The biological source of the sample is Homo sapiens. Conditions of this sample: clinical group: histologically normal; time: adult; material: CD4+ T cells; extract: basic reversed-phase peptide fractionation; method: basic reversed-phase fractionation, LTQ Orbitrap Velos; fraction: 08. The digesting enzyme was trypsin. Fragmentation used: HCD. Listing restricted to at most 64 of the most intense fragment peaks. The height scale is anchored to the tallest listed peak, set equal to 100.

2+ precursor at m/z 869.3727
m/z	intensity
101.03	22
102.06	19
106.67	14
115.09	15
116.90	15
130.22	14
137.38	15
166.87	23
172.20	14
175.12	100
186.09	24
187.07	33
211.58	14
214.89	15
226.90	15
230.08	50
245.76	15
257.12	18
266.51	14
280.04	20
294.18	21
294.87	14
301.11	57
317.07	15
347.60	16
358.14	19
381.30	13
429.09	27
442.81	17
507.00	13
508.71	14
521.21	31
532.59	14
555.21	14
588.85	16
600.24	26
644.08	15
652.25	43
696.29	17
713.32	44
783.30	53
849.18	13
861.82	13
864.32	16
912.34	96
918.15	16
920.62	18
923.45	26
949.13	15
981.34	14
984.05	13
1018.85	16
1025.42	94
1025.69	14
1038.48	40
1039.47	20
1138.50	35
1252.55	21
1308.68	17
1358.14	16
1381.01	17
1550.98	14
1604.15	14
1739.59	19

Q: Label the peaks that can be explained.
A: 175.12 y1 +R | 521.21 y4 +AC(+57.02)D | 652.25 y5 +M | 783.30 y6 +M | 912.34 y7 +E | 1025.42 y8 +L | 1138.50 y9 +L | 1252.55 y10 +N | 101.03 b1 +(+43.01)-G | 230.08 b2 +E | 301.11 b3 +A | 358.14 b4 +G | 600.24 b6 +QN | 713.32 b7 +L | 696.29 b7-NH3 | 186.09 int GQ | 257.12 int AGQ | 102.06 imm E

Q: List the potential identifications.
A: {"(+43.01)-GEAGQNLLEMMAC(+57.02)DR": "99%"}